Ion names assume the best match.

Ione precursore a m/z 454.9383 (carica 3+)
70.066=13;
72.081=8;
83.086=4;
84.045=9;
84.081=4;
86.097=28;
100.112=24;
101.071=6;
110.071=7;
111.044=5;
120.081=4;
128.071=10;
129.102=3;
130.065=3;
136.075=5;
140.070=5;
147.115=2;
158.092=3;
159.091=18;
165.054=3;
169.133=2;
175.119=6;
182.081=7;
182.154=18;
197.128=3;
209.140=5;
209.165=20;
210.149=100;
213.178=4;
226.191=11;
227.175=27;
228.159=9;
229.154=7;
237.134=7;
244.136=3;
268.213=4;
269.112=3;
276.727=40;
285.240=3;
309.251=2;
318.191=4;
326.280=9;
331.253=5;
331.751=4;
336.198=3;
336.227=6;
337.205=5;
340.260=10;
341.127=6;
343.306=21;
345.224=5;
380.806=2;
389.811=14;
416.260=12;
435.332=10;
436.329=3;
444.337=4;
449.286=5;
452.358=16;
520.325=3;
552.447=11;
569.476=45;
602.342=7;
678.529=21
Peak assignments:
imm V	72.081
imm Q-NH3	84.045
imm L/I	86.097
imm Q	101.071
imm H	110.071
y1-NH3	158.092
imm W	159.091
y1	175.119
a2	209.140
b2	237.134
b3-H2O	318.191
b3	336.198
y3	345.224
y4	416.260
b4	449.286
b5	520.325
y5	602.342
Leading candidate: HVVLAQLWAGLR [very high]
Elemental formula: C64H103N19O14
Monoisotopic mass: 1361.7932 Da
Explained intensity: 20%
Protein: Interleukin-18-binding protein (IL18BP, O95998)
Location: 162-173
Protein's organism: Homo sapiens
Neutral mass: 1361.793 Da

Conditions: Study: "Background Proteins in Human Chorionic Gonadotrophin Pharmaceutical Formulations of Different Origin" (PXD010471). The biological material was derived from Homo sapiens. The study surveys proteins other than human chorionic gonadotrophin in commercial hCG pharmaceutical formulations. Several batches of urine-derived products and one recombinant product were digested and analysed by shotgun proteomics to identify contaminating urinary proteins. Enzyme: trypsin. Mass spectrometer: Q Exactive. Fragmentation method: HCD.